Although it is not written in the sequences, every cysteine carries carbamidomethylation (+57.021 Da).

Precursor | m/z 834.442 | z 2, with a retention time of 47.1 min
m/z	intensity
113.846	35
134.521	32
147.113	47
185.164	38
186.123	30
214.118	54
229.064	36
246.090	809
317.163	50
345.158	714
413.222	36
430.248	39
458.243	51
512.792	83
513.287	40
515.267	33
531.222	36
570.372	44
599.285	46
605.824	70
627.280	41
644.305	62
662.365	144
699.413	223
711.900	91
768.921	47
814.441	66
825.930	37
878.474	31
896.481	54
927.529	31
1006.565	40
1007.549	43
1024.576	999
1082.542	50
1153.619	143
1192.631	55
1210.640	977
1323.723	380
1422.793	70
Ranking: {"MNVIGEPIDERGPIK": 0.99}
Mods: none
Calculated monoisotopic mass: 1666.8712 Da
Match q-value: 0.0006
Specificity: one end was not made by the enzyme
Order taken from the database: R11-I14
Annotated peaks:
1024.576,y(9)+
1210.640,y(11)+
246.090,b(2)+
345.158,b(3)+
1323.723,y(12)+
699.413,y(6)+
662.365,y(12)++
1153.619,y(10)+
711.900,y(13)++
512.792,y(9)++
1422.793,y(13)+
605.824,y(11)++
814.441,y(7)+
644.305,b(6)+
1192.631,y(11)-H2O+
214.118,internal NV
458.243,b(4)+
317.163,a(3)+
147.113,y(1)+
768.921,y(14)++
570.372,y(5)+
1007.549,y(9)-NH3+
627.280,b(6)-NH3+
1006.565,y(9)-H2O+
430.248,a(4)+
825.930,parent-NH3++
229.064,b(2)-NH3+
515.267,b(5)+
927.529,y(8)+
186.123,internal NV-CO

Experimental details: Species listed for the study: Homo sapiens and Mus musculus. Recorded for this sample: strain: C57BL/6; material: cerebellum; genotype: wild type; extract: whole tissue lysate (8 M urea); method: Orbitrap Exploris 480. Protease for the digest: trypsin. The technique used to fragment the peptides was HCD.